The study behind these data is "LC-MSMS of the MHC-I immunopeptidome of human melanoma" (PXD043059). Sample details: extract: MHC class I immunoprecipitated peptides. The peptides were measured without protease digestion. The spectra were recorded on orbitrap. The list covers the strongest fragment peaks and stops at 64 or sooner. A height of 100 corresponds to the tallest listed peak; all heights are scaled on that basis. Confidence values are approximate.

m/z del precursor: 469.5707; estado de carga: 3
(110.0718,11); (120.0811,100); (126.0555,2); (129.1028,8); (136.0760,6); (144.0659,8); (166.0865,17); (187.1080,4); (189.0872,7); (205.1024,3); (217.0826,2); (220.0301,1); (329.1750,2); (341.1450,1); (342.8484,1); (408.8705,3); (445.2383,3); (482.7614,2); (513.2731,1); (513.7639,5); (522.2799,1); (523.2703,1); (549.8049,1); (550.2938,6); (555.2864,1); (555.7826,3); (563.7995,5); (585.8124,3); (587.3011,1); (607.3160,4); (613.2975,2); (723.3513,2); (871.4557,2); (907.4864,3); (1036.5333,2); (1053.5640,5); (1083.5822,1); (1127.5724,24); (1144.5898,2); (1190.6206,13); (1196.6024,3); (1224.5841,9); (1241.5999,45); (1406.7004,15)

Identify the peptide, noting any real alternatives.
DTHQRIRGYNF [confident]

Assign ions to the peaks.
166.0865 -> y1 +F | 1053.5640 -> y8 | 1190.6206 -> y9 +H | 217.0826 -> b2 +DT | 907.4864 -> b7 | 482.7614 -> b8++ +G | 1127.5724 -> b9 +Y | 1036.5333 -> y8-NH3 | 587.3011 -> y9-NH3++ | 445.2383 -> b7-H2O++ | 555.2864 -> b9-H2O++ | 555.7826 -> b9-NH3++ | 1224.5841 -> b10-NH3 | 189.0872 -> a2 | 1406.7004 -> p | 110.0718 -> imm H | 120.0811 -> imm F | 136.0760 -> imm Y

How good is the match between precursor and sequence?
Computed m/z 469.5690, giving +3.7 ppm error.